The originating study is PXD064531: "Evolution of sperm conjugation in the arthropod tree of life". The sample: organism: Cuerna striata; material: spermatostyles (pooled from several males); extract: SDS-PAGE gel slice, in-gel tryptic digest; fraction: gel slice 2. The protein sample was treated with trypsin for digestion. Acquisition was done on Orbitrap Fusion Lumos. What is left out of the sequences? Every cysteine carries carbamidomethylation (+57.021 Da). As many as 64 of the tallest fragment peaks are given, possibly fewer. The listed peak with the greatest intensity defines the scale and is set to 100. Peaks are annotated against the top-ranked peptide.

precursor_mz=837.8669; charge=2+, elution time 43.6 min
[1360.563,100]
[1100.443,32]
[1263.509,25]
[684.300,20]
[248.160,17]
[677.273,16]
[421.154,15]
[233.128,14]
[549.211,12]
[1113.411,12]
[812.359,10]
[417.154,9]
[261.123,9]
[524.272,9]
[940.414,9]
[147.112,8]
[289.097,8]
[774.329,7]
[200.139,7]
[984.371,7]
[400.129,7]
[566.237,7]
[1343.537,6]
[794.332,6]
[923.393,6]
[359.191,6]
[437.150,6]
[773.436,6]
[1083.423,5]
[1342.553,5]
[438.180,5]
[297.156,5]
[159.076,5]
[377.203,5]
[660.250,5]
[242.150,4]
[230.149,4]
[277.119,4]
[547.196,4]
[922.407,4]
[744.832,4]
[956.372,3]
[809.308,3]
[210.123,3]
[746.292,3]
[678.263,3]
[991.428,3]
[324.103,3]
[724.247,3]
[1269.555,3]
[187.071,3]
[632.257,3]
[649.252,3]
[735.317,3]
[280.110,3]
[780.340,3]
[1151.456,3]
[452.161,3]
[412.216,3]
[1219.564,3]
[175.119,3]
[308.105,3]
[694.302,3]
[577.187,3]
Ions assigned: 147.112 = y1+ | 248.160 = y2+ | 377.203 = y3+ | 524.272 = y4+ | 684.300 = y5+ | 812.359 = y6+ | 940.414 = y7+ | 1100.443 = y8+ | 1263.509 = y9+ | 632.257 = y9++ | 1360.563 = y10+ | 744.832 = y11++ | 187.071 = b2+ | 412.216 = b4+ | 735.317 = b6+ | 991.428 = b8+ | 1151.456 = b9+ | 230.149 = y2-H2O+ | 359.191 = y3-H2O+ | 922.407 = y7-H2O+ | 923.393 = y7-NH3+ | 1083.423 = y8-NH3+ | 1342.553 = y10-H2O+ | 1343.537 = y10-NH3+ | 297.156 = b3-H2O+ | 159.076 = a2+ | 200.139 = int. AK | 233.128 = int. PY-CO | 261.123 = int. PY | 277.119 = int. FE | 280.110 = int. CF-CO | 289.097 = int. CQ | 308.105 = int. CF | 324.103 = int. YC | 417.154 = int. CQQ | 421.154 = int. PYC | 437.150 = int. CFE | 452.161 = int. YCQ | 549.211 = int. PYCQ | 577.187 = int. CQQC | 677.273 = int. PYCQQ
Possible identities:
* DAKPYCQQCFETK [99%]
Modifications: only the fixed ones | Monoisotopic mass: 1673.7178 Da | Mass error: +0.9 ppm | Bond coverage: 11 of 12 | Protein match: LIM zinc-binding domain-containing protein (g.16566, A0A1B6FL25) | Location: 117-129 | Precursor neutral mass: 1673.719 Da